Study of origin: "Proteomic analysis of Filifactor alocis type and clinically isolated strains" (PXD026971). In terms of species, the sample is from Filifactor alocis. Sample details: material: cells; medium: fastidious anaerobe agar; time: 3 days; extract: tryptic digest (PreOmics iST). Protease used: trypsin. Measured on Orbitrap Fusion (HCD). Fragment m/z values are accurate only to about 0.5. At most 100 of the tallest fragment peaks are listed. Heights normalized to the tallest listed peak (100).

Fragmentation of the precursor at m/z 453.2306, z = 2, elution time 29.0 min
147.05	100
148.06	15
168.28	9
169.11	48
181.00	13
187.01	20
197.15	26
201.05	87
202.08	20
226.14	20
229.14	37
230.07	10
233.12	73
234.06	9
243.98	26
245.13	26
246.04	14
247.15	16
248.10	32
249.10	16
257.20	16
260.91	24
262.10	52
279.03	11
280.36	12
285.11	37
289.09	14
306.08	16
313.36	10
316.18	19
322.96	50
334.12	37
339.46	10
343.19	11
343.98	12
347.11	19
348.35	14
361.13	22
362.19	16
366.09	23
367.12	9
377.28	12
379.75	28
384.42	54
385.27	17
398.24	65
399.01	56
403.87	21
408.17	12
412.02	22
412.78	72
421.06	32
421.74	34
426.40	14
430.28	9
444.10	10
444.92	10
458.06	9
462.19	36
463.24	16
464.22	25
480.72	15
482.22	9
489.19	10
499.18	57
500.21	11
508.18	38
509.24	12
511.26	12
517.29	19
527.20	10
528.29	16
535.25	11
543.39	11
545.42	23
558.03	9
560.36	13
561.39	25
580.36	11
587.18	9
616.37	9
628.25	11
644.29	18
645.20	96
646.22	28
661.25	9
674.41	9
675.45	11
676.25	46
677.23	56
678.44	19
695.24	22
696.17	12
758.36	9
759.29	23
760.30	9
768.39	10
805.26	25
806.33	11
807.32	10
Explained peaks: {"y1": 147.05, "y2": 262.10, "y3": 361.13, "y4": 508.18, "y5": 645.20, "y6": 758.36, "b3": 398.24, "b5": 644.29, "b6": 759.29, "y3-H2O": 343.19, "b4-H2O": 527.20, "a2": 233.12, "precursor-H2O(2+)": 444.10, "y4 M+1": 509.24, "y5 M+1": 646.22, "b6 M+1": 760.30}
Assignment: M[+15.9949]LHFVDK (confidence 0.99)
Calculated mass: 904.4477 Da
Protein match: Large ribosomal subunit protein uL5 (rplE, D6GQ60)
Protein positions: 97-103
Species: Filifactor alocis
Residues whose order the peaks leave open: none